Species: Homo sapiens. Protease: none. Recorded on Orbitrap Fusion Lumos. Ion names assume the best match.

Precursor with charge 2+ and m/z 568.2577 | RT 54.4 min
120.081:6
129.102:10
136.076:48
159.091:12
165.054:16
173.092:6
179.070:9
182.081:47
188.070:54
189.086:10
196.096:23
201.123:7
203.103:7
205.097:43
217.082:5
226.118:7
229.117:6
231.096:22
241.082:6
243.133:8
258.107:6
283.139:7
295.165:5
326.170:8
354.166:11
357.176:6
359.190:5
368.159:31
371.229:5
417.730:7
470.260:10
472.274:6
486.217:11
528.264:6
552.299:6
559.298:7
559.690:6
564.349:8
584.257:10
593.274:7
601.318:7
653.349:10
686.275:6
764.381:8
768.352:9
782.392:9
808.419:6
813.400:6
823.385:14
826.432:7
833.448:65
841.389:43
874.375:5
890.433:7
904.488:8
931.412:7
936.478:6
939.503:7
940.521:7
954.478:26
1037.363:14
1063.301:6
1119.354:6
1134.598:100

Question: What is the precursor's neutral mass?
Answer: Subtract 1.00728 from the m/z and multiply the result by 2: 1134.501 Da.

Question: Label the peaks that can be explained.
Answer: y1 +W 205.097, y2 +Y 368.159, y4 +PQ 593.274, b2 +VE 229.117, b3 +Q 357.176, b4 +E 486.217, b7 +GPQ 768.352, b8 +Y 931.412, a2 201.123, internal GPQ 283.139, Imm-Y 136.076, Imm-W 159.091

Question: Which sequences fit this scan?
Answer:
- VEQEGPQYW 0.99

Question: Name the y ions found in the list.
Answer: y1, y2 and y4.

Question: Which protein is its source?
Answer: HLA class I histocompatibility antigen, alpha chain F (HLA-F, P30511), residues 73 to 81.

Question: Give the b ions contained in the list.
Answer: b2, b3, b4, b7 and b8.

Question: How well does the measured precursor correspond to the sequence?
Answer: Taking 568.2564 as the calculated m/z, the error equals +2.3 ppm.